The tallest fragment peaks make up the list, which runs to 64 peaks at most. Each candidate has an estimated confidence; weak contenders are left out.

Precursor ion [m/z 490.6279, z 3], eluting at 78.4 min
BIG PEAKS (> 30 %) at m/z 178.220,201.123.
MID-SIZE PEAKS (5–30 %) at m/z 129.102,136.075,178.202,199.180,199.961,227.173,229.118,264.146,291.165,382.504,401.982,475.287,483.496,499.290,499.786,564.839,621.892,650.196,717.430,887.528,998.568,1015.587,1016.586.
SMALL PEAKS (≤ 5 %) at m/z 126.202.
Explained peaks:
* 291.165 = y3
* 475.287 = y5
* 717.430 = y6
* 887.528 = y8
* 1015.587 = y9
* 564.839 = y10^2+
* 229.118 = b2
* 129.102 = y1-18
* 998.568 = y9-17
* 499.290 = y9-18^2+
* 499.786 = y9-17^2+
* 201.123 = a2
* 199.180 = internal IL-28
* 227.173 = internal IL
* 1016.586 = y9 13C
Best candidate: DILLQGLK(+114.04)AIGSK
ID confidence: confident
Chemical formula: C65H116N18O20
Monoisotopic mass: 1468.8613 Da
Share of listed intensity explained: 60%
Cleavages seen: 7 of 12
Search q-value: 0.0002
From protein: Serine/threonine-protein kinase VRK1 (VRK1, Q99986)
Precursor neutral mass: 1468.862 Da
Order not shown by the fragments: D1-I2, G6-L7, A9-I10, G11-K13

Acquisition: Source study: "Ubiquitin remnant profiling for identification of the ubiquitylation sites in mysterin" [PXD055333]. Species sampled: Homo sapiens. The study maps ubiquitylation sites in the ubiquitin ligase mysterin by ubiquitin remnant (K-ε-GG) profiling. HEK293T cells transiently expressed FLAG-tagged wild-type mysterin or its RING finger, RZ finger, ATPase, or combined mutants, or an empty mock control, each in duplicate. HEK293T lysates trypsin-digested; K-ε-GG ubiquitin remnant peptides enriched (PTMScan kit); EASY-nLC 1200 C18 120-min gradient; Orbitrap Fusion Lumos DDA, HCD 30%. Proteolysis was carried out with trypsin. Fragment spectra were generated by HCD and measured on Orbitrap Fusion Lumos.